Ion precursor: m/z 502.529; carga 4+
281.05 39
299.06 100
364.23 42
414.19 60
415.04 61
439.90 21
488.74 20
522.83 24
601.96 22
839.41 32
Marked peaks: 839.41 y(7); 488.74 y(8)^2 +H; 364.23 b(3) +LLH
Peptide call: LLHIAQELLHTEEAYVK
Confidence: 60%

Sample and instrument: The sample was taken from Mus musculus. Enzyme used for proteolysis: trypsin. Instrument and fragmentation method: Orbitrap Exploris 480, HCD.